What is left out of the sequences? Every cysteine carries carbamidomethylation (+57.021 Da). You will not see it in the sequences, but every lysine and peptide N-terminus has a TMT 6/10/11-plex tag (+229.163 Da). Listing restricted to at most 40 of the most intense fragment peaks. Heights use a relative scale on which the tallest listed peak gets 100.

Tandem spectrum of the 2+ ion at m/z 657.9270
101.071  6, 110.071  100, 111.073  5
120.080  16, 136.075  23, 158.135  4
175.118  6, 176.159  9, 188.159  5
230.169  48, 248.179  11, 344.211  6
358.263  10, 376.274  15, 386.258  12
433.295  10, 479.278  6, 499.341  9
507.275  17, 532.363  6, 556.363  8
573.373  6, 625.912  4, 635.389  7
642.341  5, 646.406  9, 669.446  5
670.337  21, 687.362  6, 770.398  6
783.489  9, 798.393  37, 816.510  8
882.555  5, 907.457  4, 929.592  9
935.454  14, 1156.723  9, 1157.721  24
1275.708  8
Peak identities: 376.274 is y1 | 433.295 is y2 | 532.363 is y3 | 646.406 is y4 | 816.510 is y6 | 929.592 is y7 | 386.258 is b2 | 499.341 is b3 | 556.363 is b4 | 669.446 is b5 | 783.489 is b6 | 882.555 is b7 | 358.263 is a2 | 230.169 is tag ion
Rank 1: GVLGINVGK, probability 0.99
Mods: only the fixed ones
Calculated mass: 1313.8437 Da
Mass error: -3.2 ppm
Share of listed intensity explained: 31%
Bonds covered: 7 of 8
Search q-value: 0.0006
Source protein: Dihydroorotate dehydrogenase (quinone), mitochondrial (NEMVEDRAFT_v1g171857, A7SLG1)
Location: 174-182

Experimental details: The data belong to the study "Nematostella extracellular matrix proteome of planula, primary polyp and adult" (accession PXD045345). Sample species: Nematostella vectensis. Experimental condition: material: decellularized mesoglea (extracellular matrix). The digest was prepared with trypsin. Instrument of acquisition: Q Exactive.